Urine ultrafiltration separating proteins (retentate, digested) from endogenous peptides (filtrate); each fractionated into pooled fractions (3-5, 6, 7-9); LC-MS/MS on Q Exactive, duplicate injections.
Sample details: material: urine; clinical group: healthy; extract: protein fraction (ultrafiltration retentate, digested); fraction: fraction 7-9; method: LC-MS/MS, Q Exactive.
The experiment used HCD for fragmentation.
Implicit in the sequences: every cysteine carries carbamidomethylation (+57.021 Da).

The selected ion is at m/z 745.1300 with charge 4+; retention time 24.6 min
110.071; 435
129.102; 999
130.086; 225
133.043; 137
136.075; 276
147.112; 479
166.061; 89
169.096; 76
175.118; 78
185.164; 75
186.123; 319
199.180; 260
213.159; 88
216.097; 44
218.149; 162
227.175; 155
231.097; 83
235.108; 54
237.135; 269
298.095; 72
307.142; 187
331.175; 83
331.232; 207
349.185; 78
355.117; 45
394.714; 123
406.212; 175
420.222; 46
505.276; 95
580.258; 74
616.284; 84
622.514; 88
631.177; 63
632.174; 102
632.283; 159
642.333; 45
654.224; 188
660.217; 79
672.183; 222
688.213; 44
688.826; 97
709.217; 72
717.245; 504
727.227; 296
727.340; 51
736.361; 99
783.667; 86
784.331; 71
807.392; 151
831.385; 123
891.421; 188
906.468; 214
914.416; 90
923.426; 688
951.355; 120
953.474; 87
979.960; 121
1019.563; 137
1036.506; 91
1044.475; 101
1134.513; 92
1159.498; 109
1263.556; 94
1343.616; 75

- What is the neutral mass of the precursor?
  2976.491 Da. Working: subtract the proton mass 1.00728 from the m/z, then multiply by 4.

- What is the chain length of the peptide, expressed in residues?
  Peptide length = 27 residues.

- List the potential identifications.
  GKYAATSQVLLPSKDVM[+15.9949]QGTDEHVVCK
Estimated confidence: strong

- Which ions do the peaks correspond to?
  147.112: y1+, 307.142: y2+, 406.212: y3+, 505.276: y4+, 642.333: y5+, 1044.475: y9+, 831.385: y14++, 923.426: y16++, 979.960: y17++, 1036.506: y18++, 186.123: b2+, 349.185: b3+, 420.222: b4+, 807.392: b8+, 906.468: b9+, 1019.563: b10+, 736.361: b21+++, 129.102: y1-H2O+, 130.086: y1-NH3+, 891.421: y16-CH4SO++, 914.416: y16-H2O++, 169.096: b2-NH3+, 331.175: b3-H2O+, 185.164: internal-VL-CO, 199.180: internal-LL-CO, 213.159: internal-VL, 216.097: internal-SQ, 227.175: internal-LL, 235.108: internal-YA, 237.135: internal-HV, 110.071: Imm-H, 133.043: Imm-C(cam), 136.075: Imm-Y

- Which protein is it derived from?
  Immunoglobulin heavy constant mu (IGHM, P01871), residues 63 to 89.

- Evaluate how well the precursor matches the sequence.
  Theoretical m/z 745.1244; mass error +7.5 ppm.

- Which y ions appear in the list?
  y1, y2, y3, y4, y5, y9, y14, y16, y17 and y18.